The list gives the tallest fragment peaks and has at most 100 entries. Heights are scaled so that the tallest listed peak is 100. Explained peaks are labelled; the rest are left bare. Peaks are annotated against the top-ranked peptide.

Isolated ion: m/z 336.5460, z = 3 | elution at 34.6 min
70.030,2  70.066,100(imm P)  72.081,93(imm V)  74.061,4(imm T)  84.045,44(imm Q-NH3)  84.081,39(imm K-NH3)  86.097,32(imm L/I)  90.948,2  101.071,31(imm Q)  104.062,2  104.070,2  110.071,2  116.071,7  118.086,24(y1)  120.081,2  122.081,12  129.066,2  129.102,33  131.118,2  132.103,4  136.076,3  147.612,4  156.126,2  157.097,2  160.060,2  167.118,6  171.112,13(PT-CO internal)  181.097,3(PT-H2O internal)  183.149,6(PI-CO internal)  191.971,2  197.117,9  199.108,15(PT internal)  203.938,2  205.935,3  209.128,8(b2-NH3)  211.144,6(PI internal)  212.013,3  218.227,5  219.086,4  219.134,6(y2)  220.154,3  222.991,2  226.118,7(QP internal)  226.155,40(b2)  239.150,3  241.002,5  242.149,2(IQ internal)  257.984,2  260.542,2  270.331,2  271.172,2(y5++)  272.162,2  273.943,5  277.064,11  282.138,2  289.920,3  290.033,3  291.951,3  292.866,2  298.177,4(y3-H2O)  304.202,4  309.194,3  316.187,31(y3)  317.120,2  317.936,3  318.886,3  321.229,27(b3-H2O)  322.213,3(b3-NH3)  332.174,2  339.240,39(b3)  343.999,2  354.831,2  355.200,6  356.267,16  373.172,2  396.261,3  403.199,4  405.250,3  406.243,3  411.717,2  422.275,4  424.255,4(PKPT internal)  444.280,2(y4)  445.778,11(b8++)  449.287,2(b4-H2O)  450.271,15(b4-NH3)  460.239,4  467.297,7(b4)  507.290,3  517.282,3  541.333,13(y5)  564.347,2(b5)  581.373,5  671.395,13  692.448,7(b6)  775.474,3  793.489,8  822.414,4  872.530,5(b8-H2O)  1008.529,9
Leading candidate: KPIQPKPTV
Confidence: 0.99
Chemical formula: C47H82N12O12
Precursor error: -1.3 ppm
Explained intensity: 70%
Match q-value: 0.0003
Protein match: Zinc finger protein 609 (ZNF609, O15014)
Location: 702-710
Organism: Homo sapiens
Measured neutral mass: 1006.616 Da

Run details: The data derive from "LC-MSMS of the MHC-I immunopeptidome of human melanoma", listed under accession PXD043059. The specimen is from Homo sapiens. Conditions of this sample: extract: MHC class I immunoprecipitated peptides. Protease: none. Measured on orbitrap.